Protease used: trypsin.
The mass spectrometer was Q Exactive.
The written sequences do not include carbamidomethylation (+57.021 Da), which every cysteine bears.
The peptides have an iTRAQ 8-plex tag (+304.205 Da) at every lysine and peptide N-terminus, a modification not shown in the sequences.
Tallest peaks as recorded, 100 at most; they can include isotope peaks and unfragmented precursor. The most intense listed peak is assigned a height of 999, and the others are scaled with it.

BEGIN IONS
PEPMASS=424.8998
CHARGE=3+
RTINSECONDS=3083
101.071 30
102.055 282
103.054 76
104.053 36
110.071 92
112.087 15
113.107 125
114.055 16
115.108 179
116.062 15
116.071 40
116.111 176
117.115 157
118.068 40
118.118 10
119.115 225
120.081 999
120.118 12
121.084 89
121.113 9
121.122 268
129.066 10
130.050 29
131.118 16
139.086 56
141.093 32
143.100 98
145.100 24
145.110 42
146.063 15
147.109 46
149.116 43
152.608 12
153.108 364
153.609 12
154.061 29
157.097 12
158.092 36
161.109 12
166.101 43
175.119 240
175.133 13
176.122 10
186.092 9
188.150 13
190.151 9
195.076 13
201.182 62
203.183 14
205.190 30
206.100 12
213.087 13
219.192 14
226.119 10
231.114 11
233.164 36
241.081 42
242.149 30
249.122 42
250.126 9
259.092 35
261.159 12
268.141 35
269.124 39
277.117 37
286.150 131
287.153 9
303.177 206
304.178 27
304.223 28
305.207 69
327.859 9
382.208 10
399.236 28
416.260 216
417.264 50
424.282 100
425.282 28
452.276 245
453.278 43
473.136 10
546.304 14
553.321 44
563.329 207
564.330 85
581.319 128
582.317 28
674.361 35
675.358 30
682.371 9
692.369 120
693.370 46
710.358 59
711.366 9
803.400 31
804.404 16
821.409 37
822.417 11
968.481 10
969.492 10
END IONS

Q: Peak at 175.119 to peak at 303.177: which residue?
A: It works out to 128.058, which fits glutamine (Q) (residue mass 128.059).

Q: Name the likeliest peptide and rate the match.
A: FEEFLQR
Estimated confidence: confident, 99%

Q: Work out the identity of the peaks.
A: {"175.119": "y1", "303.177": "y2", "416.260": "y3", "563.329": "y4", "692.369": "y5", "821.409": "y6", "452.276": "b1", "581.319": "b2", "710.358": "b3", "158.092": "y1-NH3", "286.150": "y2-NH3", "399.236": "y3-NH3", "546.304": "y4-NH3", "674.361": "y5-H2O", "803.400": "y6-H2O", "553.321": "a2", "682.371": "a3", "233.164": "int(FL-CO)", "241.081": "int(EE-H2O)", "242.149": "int(LQ)", "249.122": "int(EF-CO)", "259.092": "int(EE)", "261.159": "int(FL)", "277.117": "int(EF)", "101.071": "imm. Q", "102.055": "imm. E", "112.087": "imm. R-NH3", "113.107": "reporter ion", "115.108": "reporter ion", "116.111": "reporter ion", "117.115": "reporter ion", "118.118": "reporter ion", "119.115": "reporter ion", "120.118": "reporter ion", "121.113": "reporter ion", "121.122": "reporter ion", "176.122": "y1 isotope", "250.126": "int(EF-CO) isotope", "287.153": "y2-NH3 isotope", "304.178": "y2 isotope", "417.264": "y3 isotope", "453.278": "b1 isotope", "564.330": "y4 isotope", "582.317": "b2 isotope", "675.358": "y5-H2O isotope", "693.370": "y5 isotope", "711.366": "b3 isotope", "804.404": "y6-H2O isotope", "822.417": "y6 isotope"}